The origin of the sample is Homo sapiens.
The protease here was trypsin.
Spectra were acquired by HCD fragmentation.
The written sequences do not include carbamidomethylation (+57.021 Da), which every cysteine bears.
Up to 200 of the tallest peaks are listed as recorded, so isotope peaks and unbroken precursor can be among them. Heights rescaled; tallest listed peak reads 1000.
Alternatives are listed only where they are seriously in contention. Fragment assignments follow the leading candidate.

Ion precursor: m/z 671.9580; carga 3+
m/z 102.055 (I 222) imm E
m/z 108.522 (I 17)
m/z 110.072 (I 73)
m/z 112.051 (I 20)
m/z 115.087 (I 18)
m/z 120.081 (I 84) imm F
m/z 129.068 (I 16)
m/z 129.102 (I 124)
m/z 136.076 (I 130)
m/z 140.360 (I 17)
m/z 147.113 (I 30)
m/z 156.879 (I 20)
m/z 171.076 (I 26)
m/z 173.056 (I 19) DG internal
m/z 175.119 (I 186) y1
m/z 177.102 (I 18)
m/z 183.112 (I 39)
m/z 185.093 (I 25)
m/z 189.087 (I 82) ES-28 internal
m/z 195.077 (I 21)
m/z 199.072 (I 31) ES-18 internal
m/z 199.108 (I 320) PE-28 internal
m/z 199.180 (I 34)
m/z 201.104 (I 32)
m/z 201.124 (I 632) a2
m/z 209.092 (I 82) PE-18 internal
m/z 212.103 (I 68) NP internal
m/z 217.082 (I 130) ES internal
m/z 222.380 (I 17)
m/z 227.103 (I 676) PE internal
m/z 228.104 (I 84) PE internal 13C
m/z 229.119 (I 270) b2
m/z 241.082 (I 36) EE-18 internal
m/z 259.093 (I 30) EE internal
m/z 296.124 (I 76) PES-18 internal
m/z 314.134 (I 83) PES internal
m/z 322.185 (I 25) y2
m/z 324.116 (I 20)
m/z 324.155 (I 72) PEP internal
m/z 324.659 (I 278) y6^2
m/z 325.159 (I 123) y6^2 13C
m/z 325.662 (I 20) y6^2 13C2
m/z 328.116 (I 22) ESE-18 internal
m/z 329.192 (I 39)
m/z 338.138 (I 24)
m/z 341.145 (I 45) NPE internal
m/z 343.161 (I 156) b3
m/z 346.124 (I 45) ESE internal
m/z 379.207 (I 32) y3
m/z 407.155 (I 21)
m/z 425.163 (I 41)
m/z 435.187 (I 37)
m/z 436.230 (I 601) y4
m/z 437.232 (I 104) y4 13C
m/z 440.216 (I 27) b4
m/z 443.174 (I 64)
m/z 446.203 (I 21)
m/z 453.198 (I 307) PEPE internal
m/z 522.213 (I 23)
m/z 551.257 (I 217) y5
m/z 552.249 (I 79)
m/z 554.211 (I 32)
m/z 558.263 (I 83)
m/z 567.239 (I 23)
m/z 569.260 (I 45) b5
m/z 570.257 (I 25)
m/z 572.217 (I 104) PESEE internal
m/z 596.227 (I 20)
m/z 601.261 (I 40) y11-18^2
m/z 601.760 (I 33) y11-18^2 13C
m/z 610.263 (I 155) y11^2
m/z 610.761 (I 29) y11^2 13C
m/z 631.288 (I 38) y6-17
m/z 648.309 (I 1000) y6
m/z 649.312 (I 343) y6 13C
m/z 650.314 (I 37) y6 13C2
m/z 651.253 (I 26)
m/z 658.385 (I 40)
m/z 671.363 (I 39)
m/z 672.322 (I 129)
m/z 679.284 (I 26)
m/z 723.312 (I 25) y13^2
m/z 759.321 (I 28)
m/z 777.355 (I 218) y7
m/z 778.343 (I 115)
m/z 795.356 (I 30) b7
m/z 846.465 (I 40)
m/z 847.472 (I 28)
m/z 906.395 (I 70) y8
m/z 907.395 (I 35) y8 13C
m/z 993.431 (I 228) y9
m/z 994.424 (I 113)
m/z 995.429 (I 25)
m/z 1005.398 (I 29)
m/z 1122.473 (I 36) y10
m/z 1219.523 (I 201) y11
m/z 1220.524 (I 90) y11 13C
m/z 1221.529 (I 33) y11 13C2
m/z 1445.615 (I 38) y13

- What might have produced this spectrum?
  DLNPEPEPESEEPDGGFR
Assignment confidence: secure
Could also be: -

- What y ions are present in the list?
  y1, y2, y3, y4, y5, y6, y7, y8, y9, y10, y11 and y13.

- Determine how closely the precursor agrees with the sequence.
  Theoretical m/z 671.9606; mass error -3.9 ppm.

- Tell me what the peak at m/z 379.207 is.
  At m/z 379.207: y3, corresponding to the last 3 residues (GFR), charge 1+.